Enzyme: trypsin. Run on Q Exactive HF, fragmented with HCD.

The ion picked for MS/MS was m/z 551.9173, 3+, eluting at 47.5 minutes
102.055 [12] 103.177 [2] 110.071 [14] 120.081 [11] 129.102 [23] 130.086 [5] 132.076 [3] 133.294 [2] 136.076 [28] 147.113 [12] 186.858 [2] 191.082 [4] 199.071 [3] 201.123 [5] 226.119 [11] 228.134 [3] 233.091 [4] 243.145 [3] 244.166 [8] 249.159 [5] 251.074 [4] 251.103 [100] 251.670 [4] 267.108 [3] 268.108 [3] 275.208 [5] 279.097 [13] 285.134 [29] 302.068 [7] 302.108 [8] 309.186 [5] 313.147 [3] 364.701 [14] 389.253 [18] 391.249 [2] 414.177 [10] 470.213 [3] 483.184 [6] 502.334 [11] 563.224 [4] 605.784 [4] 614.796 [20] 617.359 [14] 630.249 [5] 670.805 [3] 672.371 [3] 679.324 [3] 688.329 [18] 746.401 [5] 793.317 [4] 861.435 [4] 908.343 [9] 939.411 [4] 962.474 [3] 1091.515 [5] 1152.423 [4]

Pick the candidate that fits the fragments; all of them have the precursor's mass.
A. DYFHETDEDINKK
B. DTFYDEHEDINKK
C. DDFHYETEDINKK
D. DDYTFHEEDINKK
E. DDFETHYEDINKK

The peptide is DYFHETDEDINKK (A). Matched ions (b and y): 18 for A, 10 for B, 10 for C, 10 for D and 10 for E.

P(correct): 0.99
Labelled peaks: 102.055: immonium E, 110.071: immonium H, 120.081: immonium F, 129.102: y1-H2O, 130.086: y1-NH3, 136.076: immonium Y, 147.113: y1, 228.134: int(IN), 243.145: int(NK), 251.103: a2, 251.670: y4++, 267.108: int(HE), 275.208: y2, 279.097: b2, 285.134: int(FH), 309.186: y5++, 364.701: y6-H2O++, 389.253: y3, 414.177: int(FHE), 483.184: int(HETD), 502.334: y4, 563.224: b4, 605.784: y10-H2O++, 614.796: y10++, 617.359: y5, 679.324: y11-H2O++, 688.329: y11++, 746.401: y6, 793.317: b6, 861.435: y7, 908.343: b7, 962.474: y8, 1091.515: y9, 1152.423: b9